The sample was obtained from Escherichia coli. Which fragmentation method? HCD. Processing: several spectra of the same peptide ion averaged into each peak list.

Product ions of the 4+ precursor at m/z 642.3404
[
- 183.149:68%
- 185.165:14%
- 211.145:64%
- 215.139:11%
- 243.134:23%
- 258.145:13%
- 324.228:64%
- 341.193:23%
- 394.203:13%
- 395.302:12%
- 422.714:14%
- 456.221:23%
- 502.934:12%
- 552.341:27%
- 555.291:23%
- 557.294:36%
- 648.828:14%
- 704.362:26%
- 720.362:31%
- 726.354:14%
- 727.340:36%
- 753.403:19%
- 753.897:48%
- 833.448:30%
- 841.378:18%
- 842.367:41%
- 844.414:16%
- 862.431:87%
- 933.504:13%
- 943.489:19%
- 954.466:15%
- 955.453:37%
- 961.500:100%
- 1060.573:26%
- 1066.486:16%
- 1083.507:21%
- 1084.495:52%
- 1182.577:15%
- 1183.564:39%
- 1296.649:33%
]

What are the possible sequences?
KGEELFTGVVPILVELDGDVN(deam)GHK
Match confidence: confident, 99%

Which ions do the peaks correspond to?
{"internal PI-28": 183.149, "internal PI": 211.145, "internal EL-28": 215.139, "internal EL": 243.134, "internal TGV": 258.145, "internal PIL": 324.228, "y3": 341.193, "b7-18^2": 394.203, "b8-18^2": 422.714, "y4": 456.221, "y14^3": 502.934, "internal PILVE": 552.341, "y5": 555.291, "b5": 557.294, "y12^2": 648.828, "b6": 704.362, "y7": 727.340, "y14^2": 753.897, "y8": 842.367, "b8": 862.431, "a9": 933.504, "b9-18": 943.489, "y9": 955.453, "b9": 961.500, "b10": 1060.573, "y10-18": 1066.486, "y10": 1084.495, "y11": 1183.564, "y12": 1296.649}

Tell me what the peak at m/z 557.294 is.
The ion observed at m/z 557.294 is b5. It represents the first 5 residues (KGEEL), charge 1+.

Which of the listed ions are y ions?
y3, y4, y5, y7, y8, y9, y10, y11, y12 and y14.